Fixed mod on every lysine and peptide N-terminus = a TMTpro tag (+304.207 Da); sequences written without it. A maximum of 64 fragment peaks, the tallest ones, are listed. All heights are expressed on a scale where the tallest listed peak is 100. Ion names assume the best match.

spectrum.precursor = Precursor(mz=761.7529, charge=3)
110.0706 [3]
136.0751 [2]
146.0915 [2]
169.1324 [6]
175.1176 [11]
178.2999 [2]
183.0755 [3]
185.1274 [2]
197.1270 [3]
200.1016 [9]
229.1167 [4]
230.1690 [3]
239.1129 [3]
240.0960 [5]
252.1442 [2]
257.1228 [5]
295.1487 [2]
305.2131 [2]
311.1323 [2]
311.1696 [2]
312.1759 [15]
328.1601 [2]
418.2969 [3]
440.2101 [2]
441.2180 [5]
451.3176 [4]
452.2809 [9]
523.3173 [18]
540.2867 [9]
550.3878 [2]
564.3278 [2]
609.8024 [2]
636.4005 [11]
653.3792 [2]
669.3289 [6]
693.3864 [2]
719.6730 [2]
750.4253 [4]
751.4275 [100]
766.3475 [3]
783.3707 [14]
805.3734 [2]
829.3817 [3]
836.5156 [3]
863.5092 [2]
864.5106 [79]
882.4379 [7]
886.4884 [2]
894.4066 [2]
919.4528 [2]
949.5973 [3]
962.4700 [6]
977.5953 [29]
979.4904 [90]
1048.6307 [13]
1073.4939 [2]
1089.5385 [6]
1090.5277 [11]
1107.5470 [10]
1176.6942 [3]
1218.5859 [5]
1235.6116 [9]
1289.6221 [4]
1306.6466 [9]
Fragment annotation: 175.12: y1; 312.18: y2; 441.22: y3; 540.29: y4; 669.33: y5; 783.37: y6; 882.44: y7; 979.49: y8; 1107.55: y9; 1235.61: y10; 1306.65: y11; 452.28: b1; 523.32: b2; 636.40: b3; 751.43: b4; 864.51: b5; 977.60: b6; 1048.63: b7; 1176.69: b8; 295.15: y2-NH3; 766.35: y6-NH3; 962.47: y8-NH3; 1089.54: y9-H2O; 1090.53: y9-NH3; 1218.59: y10-NH3; 1289.62: y11-NH3; 836.52: a5; 949.60: a6; 169.13: int(PV-CO); 185.13: int(AI); 197.13: int(PV); 200.10: int(AQ); 229.12: int(ID); 257.12: int(QQ); 311.17: int(PVN); 328.16: int(AQQ); 440.21: int(PVNE); 110.07: imm. H; 305.21: intact tag
Possible identities:
1. FAIDLIAQQPVNEVEHR	99%
Modified residues: only the fixed ones; Formula: C96[13C]7H164N26[15N]2O30; Theoretical neutral mass: 2282.2344 Da; Source protein: NADH dehydrogenase [ubiquinone] iron-sulfur protein 6, mitochondrial (Ndufs6, P52503); Residues: 59-75; Taxon: Mus musculus; Measured neutral mass: 2282.237 Da; Termini: one end was not made by the enzyme

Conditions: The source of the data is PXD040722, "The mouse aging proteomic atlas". The origin of the sample is Mus musculus. Enzymatic digestion was performed using trypsin. These spectra were measured on Orbitrap Fusion Lumos.